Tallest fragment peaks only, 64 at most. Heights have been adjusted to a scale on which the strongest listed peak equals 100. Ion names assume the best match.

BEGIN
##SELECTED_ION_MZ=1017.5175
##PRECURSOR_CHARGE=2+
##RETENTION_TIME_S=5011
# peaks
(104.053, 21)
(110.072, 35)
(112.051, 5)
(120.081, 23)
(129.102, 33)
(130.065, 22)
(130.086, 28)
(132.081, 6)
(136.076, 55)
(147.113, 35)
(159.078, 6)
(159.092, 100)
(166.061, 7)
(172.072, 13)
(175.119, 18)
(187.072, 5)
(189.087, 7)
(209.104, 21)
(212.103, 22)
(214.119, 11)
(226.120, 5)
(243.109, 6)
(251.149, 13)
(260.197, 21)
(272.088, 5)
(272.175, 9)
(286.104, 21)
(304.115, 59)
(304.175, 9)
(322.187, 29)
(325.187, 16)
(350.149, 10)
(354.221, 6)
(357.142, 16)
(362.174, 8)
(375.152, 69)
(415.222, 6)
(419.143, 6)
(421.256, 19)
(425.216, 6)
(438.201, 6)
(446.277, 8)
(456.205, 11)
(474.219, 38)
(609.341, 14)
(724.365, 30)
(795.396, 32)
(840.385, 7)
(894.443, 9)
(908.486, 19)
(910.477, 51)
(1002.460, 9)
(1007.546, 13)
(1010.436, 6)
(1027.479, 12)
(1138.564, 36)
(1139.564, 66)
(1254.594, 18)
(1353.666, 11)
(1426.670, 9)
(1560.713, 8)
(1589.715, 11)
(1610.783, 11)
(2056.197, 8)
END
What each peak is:
147.113  y1
260.197  y2
446.277  y3
609.341  y4
1027.479  y8
189.087  b2
304.115  b3
375.152  b4
474.219  b5
724.365  b7
795.396  b8
908.486  b9
1007.546  b10
129.102  y1-18
130.086  y1-17
1010.436  y8-17
286.104  b3-18
357.142  b4-18
456.205  b5-18
159.078  int DA-28
187.072  int DA
209.104  int HA
251.149  int IH
322.187  int IHA
350.149  int YW
415.222  int LVSD
419.143  int SDTD
421.256  int AVIH
110.072  imm H
136.076  imm Y
159.092  imm W
Interpretation: STDAVIHALVSDTDYWIK
Posterior probability: 99%
Other contenders: none close
Mods: none; Theoretical neutral mass: 2033.0106 Da; Precursor error: +4.9 ppm; Share of listed intensity explained: 62%; Bond coverage: 12 of 17; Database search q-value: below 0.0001; Protein: Ferritin/DPS domain-containing protein (HMPREF9195_00594, A0AA87NTL7); Neutral mass: 2033.020 Da

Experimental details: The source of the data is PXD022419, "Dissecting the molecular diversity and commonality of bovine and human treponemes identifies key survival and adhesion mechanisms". Experimental condition: material: cell pellet. The digesting enzyme was trypsin. Instrument | Q Exactive.